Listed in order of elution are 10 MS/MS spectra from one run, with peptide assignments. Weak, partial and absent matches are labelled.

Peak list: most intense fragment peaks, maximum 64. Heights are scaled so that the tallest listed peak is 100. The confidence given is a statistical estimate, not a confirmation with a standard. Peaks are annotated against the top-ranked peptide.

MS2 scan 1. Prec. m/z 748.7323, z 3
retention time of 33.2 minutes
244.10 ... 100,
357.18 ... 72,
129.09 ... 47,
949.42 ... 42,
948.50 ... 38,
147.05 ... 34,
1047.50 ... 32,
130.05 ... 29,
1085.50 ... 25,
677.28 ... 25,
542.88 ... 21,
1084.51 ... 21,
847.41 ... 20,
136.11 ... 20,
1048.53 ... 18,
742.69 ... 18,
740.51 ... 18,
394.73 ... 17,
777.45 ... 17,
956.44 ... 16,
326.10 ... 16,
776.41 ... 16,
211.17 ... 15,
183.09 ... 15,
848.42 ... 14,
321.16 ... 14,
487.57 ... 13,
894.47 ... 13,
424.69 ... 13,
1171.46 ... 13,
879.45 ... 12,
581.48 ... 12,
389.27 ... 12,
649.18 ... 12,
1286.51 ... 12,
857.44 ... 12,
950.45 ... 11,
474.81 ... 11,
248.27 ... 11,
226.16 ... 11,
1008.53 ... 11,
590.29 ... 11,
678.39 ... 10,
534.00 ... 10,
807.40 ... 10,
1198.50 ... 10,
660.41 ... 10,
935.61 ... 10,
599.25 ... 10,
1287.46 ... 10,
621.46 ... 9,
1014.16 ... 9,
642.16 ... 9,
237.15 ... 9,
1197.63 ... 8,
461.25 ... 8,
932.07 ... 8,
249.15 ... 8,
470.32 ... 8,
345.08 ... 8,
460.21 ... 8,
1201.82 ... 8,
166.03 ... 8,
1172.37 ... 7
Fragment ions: 590.29 y5, 677.28 y6 +S, 776.41 y7 +V, 847.41 y8 +A, 948.50 y9 +T, 474.81 y9++, 1047.50 y10 +V, 894.47 y17++, 226.16 b2 +KP, 321.16 b7++, 740.51 b8 +V, 956.44 b10 +SE, 1084.51 b11 +Q, 542.88 b11++, 1197.63 b12 +I, 599.25 b12++, 742.69 prec-H2O+++, 678.39 y6 isotope, 1048.53 y10 isotope
Call: KPSSGPSVSEQIVTAVSASKER (99%)
Elemental formula: C94H162N28O35; Bond coverage: 12 of 21

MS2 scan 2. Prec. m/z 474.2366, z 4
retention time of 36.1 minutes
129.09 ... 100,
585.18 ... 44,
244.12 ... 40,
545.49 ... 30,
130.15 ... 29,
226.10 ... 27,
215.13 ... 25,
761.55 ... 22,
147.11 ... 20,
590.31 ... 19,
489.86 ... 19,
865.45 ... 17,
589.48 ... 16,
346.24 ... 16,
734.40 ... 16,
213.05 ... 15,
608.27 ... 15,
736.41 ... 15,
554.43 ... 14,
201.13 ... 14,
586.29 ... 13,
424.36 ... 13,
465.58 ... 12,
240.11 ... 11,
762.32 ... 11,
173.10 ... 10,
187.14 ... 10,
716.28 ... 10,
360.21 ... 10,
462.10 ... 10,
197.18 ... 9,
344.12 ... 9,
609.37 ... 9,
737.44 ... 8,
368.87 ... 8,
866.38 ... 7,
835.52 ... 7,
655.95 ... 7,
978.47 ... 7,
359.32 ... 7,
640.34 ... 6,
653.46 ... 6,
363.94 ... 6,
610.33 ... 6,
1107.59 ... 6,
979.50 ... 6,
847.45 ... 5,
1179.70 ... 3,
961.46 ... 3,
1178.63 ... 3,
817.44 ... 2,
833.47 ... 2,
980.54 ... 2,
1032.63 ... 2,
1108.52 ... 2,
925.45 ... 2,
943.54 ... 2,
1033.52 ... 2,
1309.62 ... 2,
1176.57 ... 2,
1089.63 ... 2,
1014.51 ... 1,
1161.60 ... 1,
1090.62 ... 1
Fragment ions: 147.11 y1 +K, 346.24 y3 +KA, 608.27 y5 +FD, 736.41 y6 +K, 368.87 y6++, 865.45 y7 +E, 978.47 y8 +I, 489.86 y8++, 1107.59 y9 +E, 554.43 y9++, 1178.63 y10 +A, 1309.62 y11 +M, 761.55 y13++ +PD, 187.14 b3++ +(ac)-SDK, 585.18 b5 +PD, 716.28 b6 +M, 129.09 y1-H2O, 201.13 y2-NH3, 847.45 y7-H2O, 961.46 y8-NH3, 545.49 y9-H2O++, 590.31 y5-H2O or y10++, 586.29 b5 isotope, 737.44 y6 isotope, 866.38 y7 isotope, 1108.52 y9 isotope
Call: (ac)-SDKPDMAEIEKFDKAK (99%)
Elemental formula: C82H132N20O29S; Bond coverage: 10 of 15

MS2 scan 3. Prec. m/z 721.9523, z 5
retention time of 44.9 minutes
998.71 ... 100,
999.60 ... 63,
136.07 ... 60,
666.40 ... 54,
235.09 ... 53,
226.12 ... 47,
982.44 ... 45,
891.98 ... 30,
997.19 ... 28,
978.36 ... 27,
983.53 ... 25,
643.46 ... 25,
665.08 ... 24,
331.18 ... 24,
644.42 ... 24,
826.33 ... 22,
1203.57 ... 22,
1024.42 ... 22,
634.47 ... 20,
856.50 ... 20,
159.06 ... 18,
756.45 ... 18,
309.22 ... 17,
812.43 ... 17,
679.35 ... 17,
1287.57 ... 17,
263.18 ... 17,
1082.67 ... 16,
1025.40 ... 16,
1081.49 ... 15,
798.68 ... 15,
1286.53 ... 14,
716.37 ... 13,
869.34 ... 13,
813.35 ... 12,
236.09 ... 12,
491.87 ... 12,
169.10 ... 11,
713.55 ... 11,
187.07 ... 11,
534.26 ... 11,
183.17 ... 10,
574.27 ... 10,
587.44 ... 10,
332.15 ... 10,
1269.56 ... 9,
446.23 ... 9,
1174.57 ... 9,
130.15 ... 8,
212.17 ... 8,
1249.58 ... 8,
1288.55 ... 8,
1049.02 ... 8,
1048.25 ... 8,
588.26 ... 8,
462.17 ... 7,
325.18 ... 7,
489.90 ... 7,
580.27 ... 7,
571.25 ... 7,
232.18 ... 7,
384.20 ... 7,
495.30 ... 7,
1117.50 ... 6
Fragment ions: 232.18 y2 +GR, 331.18 y3 +V, 446.23 y4 +D, 574.27 y5 +K, 812.43 y7 +TH, 982.44 y9 +GI, 491.87 y9++, 1081.49 y10 +V, 634.47 y11++ +W, 998.71 y18++, 666.40 y18+++, 263.18 b2 +YV, 978.36 b9, 489.90 b9++, 1286.53 b12 +PPN, 756.45 b14++ +PQ, 1049.02 b20++, 1249.58 y11-H2O, 1269.56 b12-NH3, 235.09 a2, 136.07 imm(Y), 159.06 imm(W), 983.53 y9 isotope
Call: YVGGSDRDQPPNPQVPASQCNQWVGITHKDVGR (99%)
Elemental formula: C154H237N49O50S; Bond coverage: 14 of 32

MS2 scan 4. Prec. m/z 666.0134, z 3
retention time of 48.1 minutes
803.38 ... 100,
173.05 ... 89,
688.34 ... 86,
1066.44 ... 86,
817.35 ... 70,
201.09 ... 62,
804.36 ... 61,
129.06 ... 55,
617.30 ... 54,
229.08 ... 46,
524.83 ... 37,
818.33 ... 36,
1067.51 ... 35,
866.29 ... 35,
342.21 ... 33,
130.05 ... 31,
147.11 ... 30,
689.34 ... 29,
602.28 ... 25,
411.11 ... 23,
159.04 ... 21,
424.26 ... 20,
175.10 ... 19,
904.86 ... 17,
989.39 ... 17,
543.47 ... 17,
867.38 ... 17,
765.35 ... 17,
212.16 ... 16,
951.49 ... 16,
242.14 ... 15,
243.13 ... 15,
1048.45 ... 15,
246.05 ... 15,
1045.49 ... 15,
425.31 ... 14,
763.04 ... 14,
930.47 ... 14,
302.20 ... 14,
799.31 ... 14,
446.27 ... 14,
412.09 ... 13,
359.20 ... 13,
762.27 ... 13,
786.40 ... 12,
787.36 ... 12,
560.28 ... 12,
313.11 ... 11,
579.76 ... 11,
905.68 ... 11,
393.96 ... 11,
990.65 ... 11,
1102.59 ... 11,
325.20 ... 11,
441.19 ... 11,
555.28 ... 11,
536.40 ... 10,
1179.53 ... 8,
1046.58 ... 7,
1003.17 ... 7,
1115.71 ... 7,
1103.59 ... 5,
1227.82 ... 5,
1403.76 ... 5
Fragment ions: 147.11 y1 +K, 246.05 y2 +V, 359.20 y3 +L, 446.27 y4 +S, 560.28 y5 +N, 617.30 y6 +G, 688.34 y7 +A, 817.35 y8 +E, 930.47 y9 +I, 1045.49 y10 +D, 1403.76 y14, 201.09 b2 +SL, 302.20 b3 +T, 951.49 b9, 1066.44 b10 +D, 1179.53 b11 +I, 129.06 y1-H2O, 229.08 y2-NH3, 342.21 y3-NH3, 799.31 y8-H2O, 1048.45 b10-H2O, 524.83 b10-H2O++, 173.05 a2, 689.34 y7 isotope, 818.33 y8 isotope, 1046.58 y10 isotope, 1067.51 b10 isotope
Call: SLTYKDSGVDIEAGNSLVK (99%)
Elemental formula: C86H142N22O32; Bond coverage: 13 of 18; Organism: Xenopus laevis

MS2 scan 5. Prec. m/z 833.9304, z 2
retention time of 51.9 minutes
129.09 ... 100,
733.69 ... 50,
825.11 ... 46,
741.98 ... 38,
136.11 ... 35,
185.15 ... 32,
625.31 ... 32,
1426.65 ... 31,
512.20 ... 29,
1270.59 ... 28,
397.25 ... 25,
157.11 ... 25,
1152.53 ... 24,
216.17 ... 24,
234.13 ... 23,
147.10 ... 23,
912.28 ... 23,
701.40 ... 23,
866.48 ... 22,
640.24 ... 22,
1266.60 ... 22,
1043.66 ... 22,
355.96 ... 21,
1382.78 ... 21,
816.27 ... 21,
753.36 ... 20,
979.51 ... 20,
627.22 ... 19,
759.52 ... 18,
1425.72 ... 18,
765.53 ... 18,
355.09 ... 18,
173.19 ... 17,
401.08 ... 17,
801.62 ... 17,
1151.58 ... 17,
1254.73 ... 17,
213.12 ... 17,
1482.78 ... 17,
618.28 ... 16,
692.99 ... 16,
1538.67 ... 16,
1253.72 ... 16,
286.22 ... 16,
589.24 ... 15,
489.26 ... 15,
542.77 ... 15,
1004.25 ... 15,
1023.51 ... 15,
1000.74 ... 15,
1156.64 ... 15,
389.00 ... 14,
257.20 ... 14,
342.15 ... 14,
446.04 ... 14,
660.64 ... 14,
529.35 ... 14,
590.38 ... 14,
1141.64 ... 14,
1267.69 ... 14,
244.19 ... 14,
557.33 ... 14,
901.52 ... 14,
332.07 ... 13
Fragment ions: 147.10 y1 +K, 234.13 y2 +S, 512.20 y4 +DY, 625.31 y5 +L, 1023.51 y9, 1425.72 y13, 1538.67 y14 +L, 529.35 b5, 701.40 b7 +DG, 816.27 b8 +D, 1270.59 b12, 129.09 y1-H2O, 216.17 y2-H2O, 397.25 b4-NH3 or y3, 627.22 b6-NH3 or y11++, 825.11 prec-H2O++, 136.11 imm(Y)
Call: KLATDDGDILLDYSK (99%)
Elemental formula: C73H119N17O27; Bond coverage: 11 of 14; Organism: Xenopus laevis

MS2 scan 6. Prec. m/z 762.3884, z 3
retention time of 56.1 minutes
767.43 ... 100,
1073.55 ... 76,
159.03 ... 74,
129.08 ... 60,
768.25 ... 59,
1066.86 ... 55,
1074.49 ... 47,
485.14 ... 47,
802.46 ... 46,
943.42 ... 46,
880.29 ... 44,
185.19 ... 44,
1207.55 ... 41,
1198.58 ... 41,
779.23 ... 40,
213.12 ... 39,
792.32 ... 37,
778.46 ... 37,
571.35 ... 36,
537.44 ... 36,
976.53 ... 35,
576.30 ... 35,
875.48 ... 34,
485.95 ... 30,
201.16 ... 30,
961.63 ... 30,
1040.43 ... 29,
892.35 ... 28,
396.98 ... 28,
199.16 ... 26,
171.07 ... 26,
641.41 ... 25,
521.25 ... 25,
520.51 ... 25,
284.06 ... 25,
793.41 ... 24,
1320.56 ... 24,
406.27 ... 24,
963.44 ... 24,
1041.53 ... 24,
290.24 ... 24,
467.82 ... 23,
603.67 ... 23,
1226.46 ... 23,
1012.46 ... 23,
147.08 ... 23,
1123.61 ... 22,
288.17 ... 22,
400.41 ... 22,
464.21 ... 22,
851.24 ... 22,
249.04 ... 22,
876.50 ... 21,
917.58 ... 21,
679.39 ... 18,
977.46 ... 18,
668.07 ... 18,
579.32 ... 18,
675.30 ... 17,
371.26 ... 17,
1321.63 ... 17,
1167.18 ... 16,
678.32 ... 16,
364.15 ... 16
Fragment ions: 147.08 y1 +K, 406.27 y4 +MGA, 576.30 y6 +AV, 675.30 y7 +V, 875.48 y9 +AE, 976.53 y10 +T, 1073.55 y11 +P, 537.44 y11++, 679.39 y19+++, 464.21 b4, 579.32 b5 +D, 290.24 b5++, 678.32 b6 +V, 792.32 b7 +N, 396.98 b7++, 129.08 y1-H2O, 201.16 y2-NH3, 159.03 imm(W), 793.41 b7 isotope, 876.50 y9 isotope, 977.46 y10 isotope
Call: HLRGDVNYAWPTAEVAVMGAK (98%)
Elemental formula: C102H157N29O29S; Bond coverage: 12 of 20

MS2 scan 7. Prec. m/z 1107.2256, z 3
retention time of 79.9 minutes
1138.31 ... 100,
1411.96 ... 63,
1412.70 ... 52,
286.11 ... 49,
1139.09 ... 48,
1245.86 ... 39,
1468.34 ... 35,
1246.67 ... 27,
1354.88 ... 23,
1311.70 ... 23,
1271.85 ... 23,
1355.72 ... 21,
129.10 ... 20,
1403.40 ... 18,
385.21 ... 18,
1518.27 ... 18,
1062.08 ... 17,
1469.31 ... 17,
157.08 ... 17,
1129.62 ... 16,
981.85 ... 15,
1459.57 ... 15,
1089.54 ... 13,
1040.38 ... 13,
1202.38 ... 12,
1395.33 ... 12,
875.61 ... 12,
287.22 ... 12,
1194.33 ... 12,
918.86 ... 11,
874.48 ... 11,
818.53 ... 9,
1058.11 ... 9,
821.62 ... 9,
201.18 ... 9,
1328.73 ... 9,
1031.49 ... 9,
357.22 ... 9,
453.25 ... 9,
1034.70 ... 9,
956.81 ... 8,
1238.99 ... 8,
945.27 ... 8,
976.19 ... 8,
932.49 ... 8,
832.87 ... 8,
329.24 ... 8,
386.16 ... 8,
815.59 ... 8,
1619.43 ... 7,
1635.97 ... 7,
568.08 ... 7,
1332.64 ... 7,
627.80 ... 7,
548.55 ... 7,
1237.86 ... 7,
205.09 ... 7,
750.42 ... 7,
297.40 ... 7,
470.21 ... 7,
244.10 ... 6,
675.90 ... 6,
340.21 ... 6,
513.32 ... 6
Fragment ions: 750.42 y7, 821.62 y8 +A, 875.61 y16++, 918.86 y17++ +S, 1040.38 y19++ +EL, 1089.54 y20++ +V, 1138.31 y21++ +P, 1202.38 y22++ +Q, 1245.86 y23++ +S, 874.48 y24+++ +M, 1354.88 y25++ +S, 1411.96 y26++ +N, 1468.34 y27++ +L, 1518.27 y28++ +V, 157.08 b2 +GV, 286.11 b3 +E, 385.21 b4 +V, 1332.64 y13-NH3, 357.22 a4, 470.21 a5, 129.10 a2 or y1-H2O, 1031.49 y19-NH3++ or y19-H2O++
Call: GVEVLNSMSQPVELSDRETLLNSATTSLNSK (99%)
Elemental formula: C138H235N39O53S; Bond coverage: 15 of 30; Organism: Xenopus laevis

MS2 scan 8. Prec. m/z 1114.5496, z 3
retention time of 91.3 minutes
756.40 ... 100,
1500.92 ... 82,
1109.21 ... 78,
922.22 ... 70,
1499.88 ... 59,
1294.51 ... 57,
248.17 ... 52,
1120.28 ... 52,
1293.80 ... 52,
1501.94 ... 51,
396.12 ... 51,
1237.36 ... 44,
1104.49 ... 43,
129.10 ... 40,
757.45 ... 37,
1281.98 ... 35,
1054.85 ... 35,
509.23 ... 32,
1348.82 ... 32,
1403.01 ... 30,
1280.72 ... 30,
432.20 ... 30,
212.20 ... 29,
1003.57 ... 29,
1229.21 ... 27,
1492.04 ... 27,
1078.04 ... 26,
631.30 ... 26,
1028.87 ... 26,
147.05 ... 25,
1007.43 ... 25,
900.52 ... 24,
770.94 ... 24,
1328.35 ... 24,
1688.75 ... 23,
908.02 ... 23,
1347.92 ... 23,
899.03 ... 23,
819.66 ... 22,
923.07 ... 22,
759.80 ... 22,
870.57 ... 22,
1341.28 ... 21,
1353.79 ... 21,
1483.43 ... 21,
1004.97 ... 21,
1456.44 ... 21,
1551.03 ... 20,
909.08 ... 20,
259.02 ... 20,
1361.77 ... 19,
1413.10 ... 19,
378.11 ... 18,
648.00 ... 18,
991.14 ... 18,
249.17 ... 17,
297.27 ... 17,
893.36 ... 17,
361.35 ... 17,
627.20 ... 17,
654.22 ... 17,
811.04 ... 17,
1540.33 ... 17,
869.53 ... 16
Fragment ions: 147.05 y1 +K, 248.17 y2 +T, 361.35 y3 +I, 432.20 y4 +A, 756.40 y8, 869.53 y9 +L, 1403.01 y14, 1499.88 y15 +P, 1347.92 y25++, 899.03 y25+++, 1028.87 y28+++ +FNK, 259.02 b3 +SGN, 1007.43 b9, 922.22 b16++, 1120.28 b20++, 1237.36 b22++ +SF, 1293.80 b23++ +L, 129.10 y1-H2O, 631.30 b6-NH3, 1004.97 b18-H2O++, 1361.77 b25-H2O++, 378.11 a4, 757.45 y8 isotope
Call: SGNFNKDEDSETFSFHPSVISFLPGGLAITK (90%)
Elemental formula: C151H225N37O49; Bond coverage: 12 of 30; Organism: Xenopus laevis

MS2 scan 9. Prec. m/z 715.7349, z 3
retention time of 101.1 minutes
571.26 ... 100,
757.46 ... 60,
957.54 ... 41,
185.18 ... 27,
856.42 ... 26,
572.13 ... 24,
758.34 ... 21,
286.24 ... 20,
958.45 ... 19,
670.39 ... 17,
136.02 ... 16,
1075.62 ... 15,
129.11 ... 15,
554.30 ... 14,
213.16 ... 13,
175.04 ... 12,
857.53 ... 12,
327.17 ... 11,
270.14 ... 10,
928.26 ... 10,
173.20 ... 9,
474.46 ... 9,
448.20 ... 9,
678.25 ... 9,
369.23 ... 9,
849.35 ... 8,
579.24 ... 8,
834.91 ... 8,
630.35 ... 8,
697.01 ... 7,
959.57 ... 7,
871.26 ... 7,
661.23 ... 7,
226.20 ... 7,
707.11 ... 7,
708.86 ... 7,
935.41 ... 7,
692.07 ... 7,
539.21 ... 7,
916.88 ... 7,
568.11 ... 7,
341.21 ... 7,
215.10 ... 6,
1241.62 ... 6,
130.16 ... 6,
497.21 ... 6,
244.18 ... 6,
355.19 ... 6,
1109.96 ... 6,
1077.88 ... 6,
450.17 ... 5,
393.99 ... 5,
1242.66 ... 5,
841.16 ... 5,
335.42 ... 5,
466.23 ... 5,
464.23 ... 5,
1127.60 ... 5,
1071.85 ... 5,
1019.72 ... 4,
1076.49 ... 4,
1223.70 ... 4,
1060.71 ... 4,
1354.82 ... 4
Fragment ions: 175.04 y1 +R, 474.46 y4 +GLE, 571.26 y5 +P, 670.39 y6 +V, 757.46 y7 +S, 856.42 y8 +V, 957.54 y9 +T, 1127.60 y11 +GL, 1241.62 y12 +N, 1354.82 y13 +I, 213.16 b2 +VL, 327.17 b3 +N, 678.25 b6 +STY, 1075.62 b10, 554.30 y5-NH3, 1223.70 y12-H2O, 497.21 b5-H2O, 661.23 b6-NH3, 185.18 a2, 286.24 y5++ or y2-H2O, 136.02 imm(Y), 572.13 y5 isotope, 758.34 y7 isotope, 857.53 y8 isotope, 958.45 y9 isotope, 1076.49 b10 isotope, 1242.66 y12 isotope
Call: VLNSTYIINGLTVSVPGLER (50%) or VLNSTYILNGLTVSVPGLER (50%)
Mass alone cannot separate the I and L versions.

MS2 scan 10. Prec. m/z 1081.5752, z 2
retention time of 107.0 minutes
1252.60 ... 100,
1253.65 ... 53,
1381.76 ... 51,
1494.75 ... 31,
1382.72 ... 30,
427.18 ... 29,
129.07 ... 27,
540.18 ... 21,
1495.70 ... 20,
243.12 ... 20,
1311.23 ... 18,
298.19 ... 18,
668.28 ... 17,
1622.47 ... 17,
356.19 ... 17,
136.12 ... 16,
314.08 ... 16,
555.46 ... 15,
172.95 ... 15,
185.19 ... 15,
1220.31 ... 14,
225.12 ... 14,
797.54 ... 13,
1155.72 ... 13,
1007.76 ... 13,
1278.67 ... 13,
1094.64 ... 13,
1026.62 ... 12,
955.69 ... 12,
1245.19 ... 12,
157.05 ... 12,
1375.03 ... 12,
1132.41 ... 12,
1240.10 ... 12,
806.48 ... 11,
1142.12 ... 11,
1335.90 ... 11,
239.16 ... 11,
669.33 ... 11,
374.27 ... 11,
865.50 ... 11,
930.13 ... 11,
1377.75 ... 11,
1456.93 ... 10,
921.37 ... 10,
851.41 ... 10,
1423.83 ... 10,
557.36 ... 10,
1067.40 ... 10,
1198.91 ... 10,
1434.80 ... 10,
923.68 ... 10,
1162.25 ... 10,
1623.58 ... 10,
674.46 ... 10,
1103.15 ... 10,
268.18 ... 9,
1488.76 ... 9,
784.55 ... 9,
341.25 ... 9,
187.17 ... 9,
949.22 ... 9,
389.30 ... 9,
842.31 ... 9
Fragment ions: 842.31 y6, 955.69 y7 +L, 1026.62 y8 +A, 1155.72 y9 +E, 1252.60 y10 +P, 1381.76 y11 +E, 1494.75 y12 +L, 185.19 b2 +AL, 298.19 b3 +L, 427.18 b4 +E, 540.18 b5 +L, 668.28 b6 +Q, 1007.76 b9 +LEP, 157.05 a2 or y1-H2O, 136.12 imm(Y), 1253.65 y10 isotope, 1382.72 y11 isotope, 1495.70 y12 isotope
Call: ALLELQLEPEALYQTFQR (99%)
Elemental formula: C99H156N24O30; Bond coverage: 11 of 17; Organism: Xenopus laevis

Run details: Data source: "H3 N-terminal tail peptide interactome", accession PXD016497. The material is from Xenopus laevis. Experimental condition: material: egg extract; extract: biotinylated H3.3 N-terminal tail peptide pull-down, streptavidin beads. For digestion, trypsin was used. MS2 spectra: HCD, acquired on Orbitrap Fusion. Fragments were measured at unit resolution, so match them within 0.5 m/z.